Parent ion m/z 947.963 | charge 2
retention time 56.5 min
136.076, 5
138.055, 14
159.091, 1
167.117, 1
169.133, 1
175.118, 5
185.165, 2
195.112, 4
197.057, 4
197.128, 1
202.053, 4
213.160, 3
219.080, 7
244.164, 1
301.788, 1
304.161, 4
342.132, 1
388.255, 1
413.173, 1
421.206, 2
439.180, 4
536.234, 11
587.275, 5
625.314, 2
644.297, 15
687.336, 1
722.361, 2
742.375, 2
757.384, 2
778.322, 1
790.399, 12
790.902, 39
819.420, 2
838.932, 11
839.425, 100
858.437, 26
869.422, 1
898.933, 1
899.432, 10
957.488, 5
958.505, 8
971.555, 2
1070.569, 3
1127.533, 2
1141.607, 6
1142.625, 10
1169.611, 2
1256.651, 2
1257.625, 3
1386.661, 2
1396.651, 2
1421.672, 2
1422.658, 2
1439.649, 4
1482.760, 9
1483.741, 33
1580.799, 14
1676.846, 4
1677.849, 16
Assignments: 175.118: y(1), 304.161: y(2), 587.275: y(5), 644.297: y(6), 757.384: y(7), 858.437: y(8), 957.488: y(9), 1070.569: y(10), 1141.607: y(11), 1256.651: y(12), 1482.760: y(14), 790.399: y(15)(2+), 1676.846: y(16), 838.932: y(16)(2+), 219.080: b(2), 342.132: PED internal, 421.206: PPPE internal, 439.180: PPED internal, 536.234: PPPED internal, 625.314: PEDALV internal
Call: AM(ox)PPPEDALVTLGPGEER
Estimated confidence: 0.99
Elemental formula: C81H131N21O29S | Monoisotopic mass: 1893.9142 Da | Share of listed intensity explained: 31% | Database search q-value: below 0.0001 | Protein: Uncharacterized protein (SMACR_07574, A0A8S9A1C1) | Protein positions: 79-96 | Organism: Sordaria macrospora | Observed mass: 1893.911 Da

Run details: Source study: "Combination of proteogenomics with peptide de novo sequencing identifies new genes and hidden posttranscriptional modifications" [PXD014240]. The sample is from Sordaria macrospora. enzyme=trypsin.